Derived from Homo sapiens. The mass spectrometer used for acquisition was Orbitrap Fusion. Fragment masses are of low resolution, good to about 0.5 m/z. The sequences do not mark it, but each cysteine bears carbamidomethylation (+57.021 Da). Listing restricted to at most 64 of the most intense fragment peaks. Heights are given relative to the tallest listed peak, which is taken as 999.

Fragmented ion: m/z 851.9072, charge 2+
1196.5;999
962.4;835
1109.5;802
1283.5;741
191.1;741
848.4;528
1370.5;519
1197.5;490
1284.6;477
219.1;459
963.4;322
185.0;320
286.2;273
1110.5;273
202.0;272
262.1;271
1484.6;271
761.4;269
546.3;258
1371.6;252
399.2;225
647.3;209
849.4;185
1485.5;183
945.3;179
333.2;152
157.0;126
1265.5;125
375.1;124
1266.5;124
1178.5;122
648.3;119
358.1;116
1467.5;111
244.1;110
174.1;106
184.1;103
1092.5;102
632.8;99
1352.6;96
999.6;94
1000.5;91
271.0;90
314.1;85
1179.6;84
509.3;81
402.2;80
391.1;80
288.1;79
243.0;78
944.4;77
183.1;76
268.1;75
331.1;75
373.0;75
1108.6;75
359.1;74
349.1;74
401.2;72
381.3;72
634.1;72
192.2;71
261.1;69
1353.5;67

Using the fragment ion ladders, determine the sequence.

With m/z 851.9072 and charge 2+, the precursor has a neutral mass of 1701.800 Da.

y ladder as read from the C-terminus, with water plus a proton (19.018) as the base:
y 185.0: +166.0 = a gap, not read here
y 286.2: +101.2 = T
y 399.2: +113.0 = L/I
y 546.3: +147.1 = F
y 647.3: +101.0 = T
y 761.4: +114.1 = N
y 848.4: +87.0 = S
y 962.4: +114.0 = N
y 1109.5: +147.1 = F
y 1196.5: +87.0 = S
y 1283.5: +87.0 = S
y 1370.5: +87.0 = S
y 1484.6: +114.1 = N
Intact peptide (MH+) less the final y ion: 218.2 = a gap consistent with A + F, or A + M(+15.99), or M + S

From a start of one proton (1.007), the b ions read from the N-terminal end:
b2 219.1: +218.1 = a gap consistent with A + F, or A + M(+15.99), or M + S
b3 333.2: +114.1 = N

What the steps support is (218.1 Da)NSSSFNSNTFLT(166.0 Da); they leave the rest open. Read L as L or I.

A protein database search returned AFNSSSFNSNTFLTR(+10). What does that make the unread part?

218.1: AF, 218.106 by calculation
166.0: R(+10), 166.109 by calculation
The peptide's calculated mass is 1701.799 Da.

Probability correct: 0.99
Matched peaks:
185.0,y_1
191.1,a_2
219.1,b_2
268.1,y_2-H2O
286.2,y_2
333.2,b_3
381.3,y_3-H2O
399.2,y_3
402.2,b_4-H2O
546.3,y_4
647.3,y_5
761.4,y_6
848.4,y_7
849.4,y_7 13C
944.4,y_8-H2O
945.3,y_8-NH3
962.4,y_8
963.4,y_8 13C
1092.5,y_9-NH3
1109.5,y_9
1110.5,y_9 13C
1178.5,y_10-H2O
1196.5,y_10
1197.5,y_10 13C
1265.5,y_11-H2O
1283.5,y_11
1284.6,y_11 13C
1352.6,y_12-H2O
1353.5,y_12-H2O 13C
1370.5,y_12
1371.6,y_12 13C
1467.5,y_13-NH3
1484.6,y_13
1485.5,y_13 13C